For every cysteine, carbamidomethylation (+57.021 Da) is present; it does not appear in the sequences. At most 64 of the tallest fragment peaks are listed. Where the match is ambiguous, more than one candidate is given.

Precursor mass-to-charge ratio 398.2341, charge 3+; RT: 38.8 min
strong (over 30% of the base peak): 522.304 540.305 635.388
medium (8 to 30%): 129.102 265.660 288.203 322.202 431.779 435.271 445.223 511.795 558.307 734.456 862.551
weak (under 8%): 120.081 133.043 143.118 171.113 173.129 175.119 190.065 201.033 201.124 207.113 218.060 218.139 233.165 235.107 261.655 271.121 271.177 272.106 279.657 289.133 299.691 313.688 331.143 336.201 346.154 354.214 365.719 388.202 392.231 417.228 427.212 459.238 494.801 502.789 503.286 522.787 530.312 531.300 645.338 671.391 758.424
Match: IGCKVLSFIR
Probability: 0.99
Other possibilities: nothing close
Chemical formula: C54H93N15O13S; Calculated monoisotopic mass: 1191.6798 Da; Mass error: +0.6 ppm; Bonds covered: 9 of 9
Peak annotations: 175.12 -> y1 | 288.20 -> y2 | 435.27 -> y3 | 218.14 -> y3^2 | 522.30 -> y4 | 261.66 -> y4^2 | 635.39 -> y5 | 734.46 -> y6 | 862.55 -> y7 | 431.78 -> y7^2 | 511.80 -> y8^2 | 540.31 -> y9^2 | 171.11 -> b2 | 331.14 -> b3 | 459.24 -> b4 | 558.31 -> b5 | 279.66 -> b5^2 | 671.39 -> b6 | 336.20 -> b6^2 | 758.42 -> b7 | 271.18 -> y2-NH3 | 502.79 -> y8-H2O^2 | 503.29 -> y8-NH3^2 | 531.30 -> y9-H2O^2 | 143.12 -> a2 | 530.31 -> a5 | 392.23 -> p-H2O^3 | 173.13 -> internal LS-CO | 190.07 -> internal GC-CO | 201.12 -> internal LS | 207.11 -> internal SF-CO | 218.06 -> internal GC | 235.11 -> internal SF | 289.13 -> internal CK | 346.15 -> internal GCK | 388.20 -> internal CKV | 445.22 -> internal GCKV | 120.08 -> immonium F | 133.04 -> immonium C(cam)

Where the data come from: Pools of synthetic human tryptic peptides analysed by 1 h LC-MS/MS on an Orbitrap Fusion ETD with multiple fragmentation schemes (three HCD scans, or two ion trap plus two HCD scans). Sample conditions: run type: standard. Peptides were fragmented with HCD. No biological sample was used; the peptides were synthesised.